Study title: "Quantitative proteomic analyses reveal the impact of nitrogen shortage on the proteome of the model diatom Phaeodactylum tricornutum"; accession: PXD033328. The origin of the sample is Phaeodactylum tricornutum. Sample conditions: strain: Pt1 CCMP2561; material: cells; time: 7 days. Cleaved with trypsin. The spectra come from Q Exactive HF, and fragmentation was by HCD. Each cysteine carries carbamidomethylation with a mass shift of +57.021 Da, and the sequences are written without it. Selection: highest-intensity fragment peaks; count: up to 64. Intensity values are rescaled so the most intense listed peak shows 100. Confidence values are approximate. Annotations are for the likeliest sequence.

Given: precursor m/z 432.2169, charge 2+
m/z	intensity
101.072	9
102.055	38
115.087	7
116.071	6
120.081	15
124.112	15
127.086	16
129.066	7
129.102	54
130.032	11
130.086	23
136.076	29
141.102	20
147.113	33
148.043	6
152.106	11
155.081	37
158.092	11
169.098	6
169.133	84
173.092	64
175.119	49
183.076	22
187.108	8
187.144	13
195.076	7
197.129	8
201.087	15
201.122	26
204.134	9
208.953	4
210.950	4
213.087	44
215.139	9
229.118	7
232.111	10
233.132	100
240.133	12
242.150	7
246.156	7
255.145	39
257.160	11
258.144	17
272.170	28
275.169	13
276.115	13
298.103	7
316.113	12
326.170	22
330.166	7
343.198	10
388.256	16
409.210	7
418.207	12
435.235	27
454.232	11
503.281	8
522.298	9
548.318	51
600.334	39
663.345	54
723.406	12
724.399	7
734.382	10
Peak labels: {"y1": 175.119, "y2": 272.170, "y3": 435.235, "y4": 548.318, "y5": 663.345, "y6": 734.382, "b2": 201.087, "b3": 316.113, "y1-NH3": 158.092, "y2-NH3": 255.145, "y3-NH3": 418.207, "b2-H2O": 183.076, "b3-H2O": 298.103, "a1": 102.055, "a2": 173.092, "imm. Y": 136.076}
Sequence: (+42.01)-SADIYPR
P(correct): 85%
Other candidates: something else - 15%
Formula: C38H58N10O13; Mass error: +0.9 ppm; Intensity explained: 36%; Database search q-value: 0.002; Source protein: Photosystem II extrinsic protein V (psbV, A0T0C6); Species: Phaeodactylum tricornutum; Measured neutral mass: 862.419 Da; Order not shown by the fragments: none